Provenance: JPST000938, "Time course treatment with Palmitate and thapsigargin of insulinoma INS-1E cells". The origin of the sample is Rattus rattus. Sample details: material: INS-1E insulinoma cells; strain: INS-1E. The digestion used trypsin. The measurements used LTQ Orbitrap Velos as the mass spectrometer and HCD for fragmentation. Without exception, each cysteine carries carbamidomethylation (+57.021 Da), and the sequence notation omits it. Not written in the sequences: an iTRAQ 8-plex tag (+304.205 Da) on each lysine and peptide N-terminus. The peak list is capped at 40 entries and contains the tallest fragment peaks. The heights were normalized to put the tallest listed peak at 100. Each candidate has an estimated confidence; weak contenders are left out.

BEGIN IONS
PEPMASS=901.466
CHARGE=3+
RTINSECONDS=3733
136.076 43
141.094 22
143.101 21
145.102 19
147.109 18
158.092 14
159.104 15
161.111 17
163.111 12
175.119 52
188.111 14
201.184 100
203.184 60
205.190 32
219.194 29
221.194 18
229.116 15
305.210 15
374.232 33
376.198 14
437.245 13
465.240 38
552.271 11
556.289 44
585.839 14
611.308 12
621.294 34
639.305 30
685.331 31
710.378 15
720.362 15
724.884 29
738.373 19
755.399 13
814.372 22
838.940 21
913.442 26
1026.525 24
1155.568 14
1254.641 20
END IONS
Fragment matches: y1 +R 175.119, y4 +YFA 556.289, y5 +E 685.331, y6 +E 814.372, y7 +V 913.442, y8 +I 1026.525, y9 +E 1155.568, y10 +V 1254.641, b1 +C 465.240, b2 +S 552.271, b3 +S 639.305, b4 +V 738.373, b5²⁺ +K 585.839, b7²⁺ +YD 724.884, b9²⁺ +VE 838.940, y1-NH3 158.092, y3-NH3 376.198, b3-H2O 621.294, b4-H2O 720.362, a1 437.245, a3 611.308, a4 710.378, VE internal 229.116, imm(Y) 136.076, cleaved tag 305.210
Sequence: CSSVKYDVEIVEEYFAR
Estimated confidence: 0.99
Not ruled out: none
Mods: only the fixed ones; Elemental formula: C107[13C]14H188N28[15N]2O37S; Monoisotopic mass: 2701.3883 Da; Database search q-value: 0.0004